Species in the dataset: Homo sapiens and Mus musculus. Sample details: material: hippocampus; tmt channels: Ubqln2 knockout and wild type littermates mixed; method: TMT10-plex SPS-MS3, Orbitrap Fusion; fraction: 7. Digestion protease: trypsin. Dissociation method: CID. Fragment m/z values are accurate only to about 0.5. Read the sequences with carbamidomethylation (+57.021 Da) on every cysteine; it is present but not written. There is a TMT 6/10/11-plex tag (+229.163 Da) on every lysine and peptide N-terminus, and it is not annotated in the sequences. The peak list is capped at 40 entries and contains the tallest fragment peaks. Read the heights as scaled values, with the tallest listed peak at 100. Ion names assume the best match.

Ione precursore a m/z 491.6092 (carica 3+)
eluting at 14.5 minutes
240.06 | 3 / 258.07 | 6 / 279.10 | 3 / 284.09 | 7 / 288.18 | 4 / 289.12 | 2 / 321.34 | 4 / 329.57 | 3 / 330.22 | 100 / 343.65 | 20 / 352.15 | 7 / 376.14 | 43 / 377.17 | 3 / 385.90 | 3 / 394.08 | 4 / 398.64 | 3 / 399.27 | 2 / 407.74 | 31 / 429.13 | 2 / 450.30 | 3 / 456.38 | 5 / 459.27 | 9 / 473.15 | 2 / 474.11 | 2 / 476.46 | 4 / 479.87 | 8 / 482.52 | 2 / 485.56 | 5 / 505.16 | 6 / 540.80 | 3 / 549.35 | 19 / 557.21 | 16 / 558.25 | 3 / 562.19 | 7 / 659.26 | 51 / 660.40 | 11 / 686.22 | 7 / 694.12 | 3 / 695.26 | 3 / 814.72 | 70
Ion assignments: 330.22 y4^2; 659.26 y4; 376.14 y1; 407.74 b5^2; 343.65 b4^2; 549.35 b8^2 or y8-18^2; 557.21 b3; 660.40 y4 13C; 562.19 y3; 686.22 b4; 505.16 y2; 394.08 y5^2; 377.17 y1 13C; 398.64 b5-18^2; 429.13 b2
Possible peptides:
  QAQEQPGEK | 99%
Modifications: only the fixed ones
Formula: C57[13C]8H107N15[15N]2O21
Calculated mass: 1471.8037 Da
Protein: Protein phosphatase 1 regulatory subunit 12B (Ppp1r12b, Q8BG95)
Location: 668-676
Organism: Mus musculus
Order taken from the database: Q1-A2